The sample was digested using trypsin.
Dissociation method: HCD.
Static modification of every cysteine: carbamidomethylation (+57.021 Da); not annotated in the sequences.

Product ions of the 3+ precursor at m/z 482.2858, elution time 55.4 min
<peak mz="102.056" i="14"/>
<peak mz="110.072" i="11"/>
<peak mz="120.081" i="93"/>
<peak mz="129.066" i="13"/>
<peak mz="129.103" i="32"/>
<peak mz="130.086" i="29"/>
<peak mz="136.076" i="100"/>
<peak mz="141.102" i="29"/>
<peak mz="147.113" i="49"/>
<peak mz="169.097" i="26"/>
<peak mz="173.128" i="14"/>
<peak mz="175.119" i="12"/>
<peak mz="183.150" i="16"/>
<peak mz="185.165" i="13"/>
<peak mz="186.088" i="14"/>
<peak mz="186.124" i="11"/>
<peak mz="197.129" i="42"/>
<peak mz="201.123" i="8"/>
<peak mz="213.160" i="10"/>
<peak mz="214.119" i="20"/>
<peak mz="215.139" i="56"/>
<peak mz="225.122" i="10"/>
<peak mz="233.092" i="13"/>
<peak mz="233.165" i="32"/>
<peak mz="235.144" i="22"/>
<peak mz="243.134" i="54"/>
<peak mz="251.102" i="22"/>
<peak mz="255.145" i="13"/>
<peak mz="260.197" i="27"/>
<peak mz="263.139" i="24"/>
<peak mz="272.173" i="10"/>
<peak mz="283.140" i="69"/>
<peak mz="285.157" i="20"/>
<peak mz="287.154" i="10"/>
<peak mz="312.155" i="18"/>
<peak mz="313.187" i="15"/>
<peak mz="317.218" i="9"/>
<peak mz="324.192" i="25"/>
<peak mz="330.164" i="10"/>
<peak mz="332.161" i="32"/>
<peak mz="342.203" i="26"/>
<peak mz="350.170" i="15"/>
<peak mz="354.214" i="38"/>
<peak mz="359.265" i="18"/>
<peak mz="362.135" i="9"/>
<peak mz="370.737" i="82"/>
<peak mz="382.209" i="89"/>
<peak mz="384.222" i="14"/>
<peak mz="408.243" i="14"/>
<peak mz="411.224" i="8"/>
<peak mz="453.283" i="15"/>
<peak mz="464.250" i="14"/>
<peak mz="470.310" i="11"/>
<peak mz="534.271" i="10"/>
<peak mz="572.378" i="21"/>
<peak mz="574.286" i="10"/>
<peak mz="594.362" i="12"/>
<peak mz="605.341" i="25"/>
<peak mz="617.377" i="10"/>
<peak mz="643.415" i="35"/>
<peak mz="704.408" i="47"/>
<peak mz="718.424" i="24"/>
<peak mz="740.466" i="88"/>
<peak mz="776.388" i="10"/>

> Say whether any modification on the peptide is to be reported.
Nope.

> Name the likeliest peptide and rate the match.
EIVYSIPANVVIK
ID confidence: almost certain, 99%
Other candidates: none

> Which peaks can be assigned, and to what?
ion	m/z
y1 +K	147.113
y2 +I	260.197
y3 +V	359.265
y5 +NV	572.378
y6 +A	643.415
y7 +P	740.466
y7++	370.737
b2 +EI	243.134
b3 +V	342.203
y1-H2O	129.103
y1-NH3	130.086
b2-H2O	225.122
b3-H2O	324.192
b5-H2O	574.286
a1	102.056
a2	215.139
int(PAN)	283.140
int(ANV)	285.157
int(NVV)	313.187
int(VYS-H2O)	332.161
int(VYS)	350.170
int(PANV)	382.209
int(ANVV)	384.222
int(PANVVI)	594.362
Imm-Y	136.076

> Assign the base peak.
What appears at m/z 136.076 is Imm-Y, namely the immonium ion of tyrosine.

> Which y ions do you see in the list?
y1, y2, y3, y5, y6 and y7.

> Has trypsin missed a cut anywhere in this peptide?
Zero missed sites.

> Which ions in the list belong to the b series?
b2 and b3.